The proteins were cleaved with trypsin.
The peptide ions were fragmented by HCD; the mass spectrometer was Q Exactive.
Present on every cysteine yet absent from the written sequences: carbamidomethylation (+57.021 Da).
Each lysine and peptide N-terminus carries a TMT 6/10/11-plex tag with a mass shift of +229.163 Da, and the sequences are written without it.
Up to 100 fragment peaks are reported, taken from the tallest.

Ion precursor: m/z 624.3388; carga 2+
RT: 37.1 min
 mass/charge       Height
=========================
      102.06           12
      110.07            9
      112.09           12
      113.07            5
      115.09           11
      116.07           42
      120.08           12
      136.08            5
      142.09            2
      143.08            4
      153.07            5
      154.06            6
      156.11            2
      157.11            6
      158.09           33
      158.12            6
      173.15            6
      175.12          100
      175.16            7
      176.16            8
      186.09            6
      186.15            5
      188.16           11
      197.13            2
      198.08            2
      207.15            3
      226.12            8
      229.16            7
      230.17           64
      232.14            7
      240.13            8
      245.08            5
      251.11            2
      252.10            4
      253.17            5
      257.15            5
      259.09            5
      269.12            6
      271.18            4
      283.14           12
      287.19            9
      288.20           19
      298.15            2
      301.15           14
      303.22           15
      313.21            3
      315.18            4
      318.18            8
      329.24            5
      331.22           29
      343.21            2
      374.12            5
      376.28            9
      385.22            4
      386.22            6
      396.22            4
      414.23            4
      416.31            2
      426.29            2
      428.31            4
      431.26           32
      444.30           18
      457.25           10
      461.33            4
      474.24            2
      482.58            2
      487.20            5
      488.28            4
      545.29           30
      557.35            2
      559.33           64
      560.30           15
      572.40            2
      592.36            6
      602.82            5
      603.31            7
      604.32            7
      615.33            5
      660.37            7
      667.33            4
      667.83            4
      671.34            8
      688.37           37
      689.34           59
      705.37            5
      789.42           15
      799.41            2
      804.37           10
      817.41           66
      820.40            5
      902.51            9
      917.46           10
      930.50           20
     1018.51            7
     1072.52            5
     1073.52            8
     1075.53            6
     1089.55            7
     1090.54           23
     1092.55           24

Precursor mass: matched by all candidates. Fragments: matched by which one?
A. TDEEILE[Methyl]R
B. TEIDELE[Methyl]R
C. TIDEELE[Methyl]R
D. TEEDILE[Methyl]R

C.

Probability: 0.90
Matched peaks:
y1: 175.12
b5: 817.41
cleaved tag: 230.17
b3: 559.33
y5: 689.34
b4: 688.37
y1-NH3: 158.09
y3: 431.26
b1: 331.22
b6: 930.50
b2: 444.30
a1: 303.22
a5: 789.42
y4: 560.30
y2-NH3: 301.15
immonium R-NH3: 112.09
immonium E: 102.06
y7: 917.46
y6: 804.37
a6: 902.51
y2: 318.18
y5-H2O: 671.34
int(LE[Methyl]-CO): 229.16
a4: 660.37
y1-H2O: 157.11
int(DEE): 374.12
precursor-H2O²⁺: 615.33
int(EE): 259.09
int(DE): 245.08
int(IDEE): 487.20
int(LE[Methyl]): 257.15
y3-NH3: 414.23
b2-H2O: 426.29
a2: 416.31
b5-H2O: 799.41